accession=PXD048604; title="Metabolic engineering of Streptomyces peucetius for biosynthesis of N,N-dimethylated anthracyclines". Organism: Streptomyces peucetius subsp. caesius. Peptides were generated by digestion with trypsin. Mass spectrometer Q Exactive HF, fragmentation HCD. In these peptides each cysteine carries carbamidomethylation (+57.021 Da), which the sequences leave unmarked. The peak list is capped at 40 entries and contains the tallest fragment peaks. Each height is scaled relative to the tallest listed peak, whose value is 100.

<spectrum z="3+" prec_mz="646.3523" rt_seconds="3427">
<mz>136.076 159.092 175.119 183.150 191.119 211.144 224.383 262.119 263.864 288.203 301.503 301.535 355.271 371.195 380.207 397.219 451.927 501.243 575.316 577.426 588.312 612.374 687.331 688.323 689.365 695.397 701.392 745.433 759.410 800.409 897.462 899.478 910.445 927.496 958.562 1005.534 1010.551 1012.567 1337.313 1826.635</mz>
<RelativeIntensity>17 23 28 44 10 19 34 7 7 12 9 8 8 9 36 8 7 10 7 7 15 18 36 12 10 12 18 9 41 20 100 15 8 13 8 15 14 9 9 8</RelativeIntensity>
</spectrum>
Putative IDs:
1. KLLEQM[+15.9949]PAIPLWYYR [almost certain]
Mods: oxidation on M6
Formula: C93H141N21O22S
Calculated monoisotopic mass: 1936.0281 Da
Bonds covered: 9 of 14
Measured neutral mass: 1936.035 Da
Residues whose order the peaks leave open: K1-L3, E4-Q5, P7-A8
Assignments: 897.462 = y6 | 183.150 = int IP-CO | 759.410 = b6 | 687.331 = y4 | 380.207 = b6^2+ | 175.119 = y1 | 159.092 = imm(W) | 800.409 = y5 | 211.144 = int IP | 612.374 = b5 | 136.076 = imm(Y) | 1010.551 = y7 | 927.496 = b8 | 501.243 = y3 | 371.195 = int LEQ | 355.271 = b3